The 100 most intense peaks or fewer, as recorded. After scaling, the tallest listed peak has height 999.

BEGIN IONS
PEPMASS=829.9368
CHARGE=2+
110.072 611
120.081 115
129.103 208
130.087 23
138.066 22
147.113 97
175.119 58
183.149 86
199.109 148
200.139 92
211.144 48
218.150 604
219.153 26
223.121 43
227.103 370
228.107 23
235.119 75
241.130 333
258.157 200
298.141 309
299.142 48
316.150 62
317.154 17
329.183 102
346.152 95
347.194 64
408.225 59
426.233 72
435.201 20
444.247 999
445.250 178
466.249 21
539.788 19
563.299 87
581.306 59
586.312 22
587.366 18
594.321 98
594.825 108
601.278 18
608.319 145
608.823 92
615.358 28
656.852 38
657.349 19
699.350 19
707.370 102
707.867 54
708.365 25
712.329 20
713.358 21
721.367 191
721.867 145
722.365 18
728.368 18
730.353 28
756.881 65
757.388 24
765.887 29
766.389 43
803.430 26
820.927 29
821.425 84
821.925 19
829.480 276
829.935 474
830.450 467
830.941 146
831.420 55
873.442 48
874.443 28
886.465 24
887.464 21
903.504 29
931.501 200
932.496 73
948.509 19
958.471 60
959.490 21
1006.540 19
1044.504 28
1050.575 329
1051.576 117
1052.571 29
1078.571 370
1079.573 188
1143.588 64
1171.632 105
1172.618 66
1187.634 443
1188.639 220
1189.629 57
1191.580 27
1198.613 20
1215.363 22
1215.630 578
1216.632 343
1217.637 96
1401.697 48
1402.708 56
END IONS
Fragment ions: 110.072 imm(H); 120.081 imm(F); 129.103 y1-H2O; 130.087 y1-NH3; 147.113 y1; 183.149 internal PI-CO; 199.109 internal PE-CO; 200.139 y2-H2O; 211.144 internal PI; 218.150 y2; 219.153 y2 isotope; 227.103 internal PE; 228.107 internal PE isotope; 235.119 internal HP; 241.130 b2-NH3; 258.157 b2; 298.141 internal PEA; 299.142 internal PEA isotope; 329.183 y3-H2O; 347.194 y3; 426.233 y4-H2O; 435.201 internal HPEA; 444.247 y4; 445.250 y4 isotope; 466.249 b8++; 539.788 b9++; 563.299 y5-H2O; 581.306 y5; 587.366 a5; 608.319 b10++; 608.823 b10++ isotope; 615.358 b5; 656.852 b11++; 657.349 b11++ isotope; 721.367 b12++; 721.867 b12++ isotope; 722.365 b12++ 2nd isotope; 728.368 y6; 756.881 b13++; 757.388 b13++ isotope; 803.430 b7; 820.927 parent-H2O++; 821.425 parent-NH3++; 821.925 parent-NH3++ isotope; 829.935 parent++; 903.504 a8; 931.501 b8; 932.496 b8 isotope; 1044.504 y9; 1050.575 a9; 1051.576 a9 isotope; 1052.571 a9 2nd isotope; 1078.571 b9; 1079.573 b9 isotope; 1187.634 a10; 1188.639 a10 isotope; 1191.580 y10; 1198.613 b10-NH3; 1215.630 b10; 1216.632 b10 isotope; 1217.637 b10 2nd isotope
Likeliest peptide: TRPIFSTQFHPEAK (prob. 99%)
Mods: none
Monoisotopic mass: 1657.8576 Da
Error: +0.8 ppm
Backbone bonds with an ion: 10 of 13
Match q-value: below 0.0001
Species: Neurospora crassa
Residues whose order the peaks leave open: T1-R2, P3-I4, S6-T7

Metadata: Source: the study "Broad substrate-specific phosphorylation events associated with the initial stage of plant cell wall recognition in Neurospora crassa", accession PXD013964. Material from Neurospora crassa was analysed. The sample: strain: FGSC 2489; genotype: wild type; medium: Vogel's salts, pre-grown on 2% sucrose; treatment: D-xylose; dose: 2 mM; time: 2 minute. Digestion protease: trypsin. Run on Q Exactive.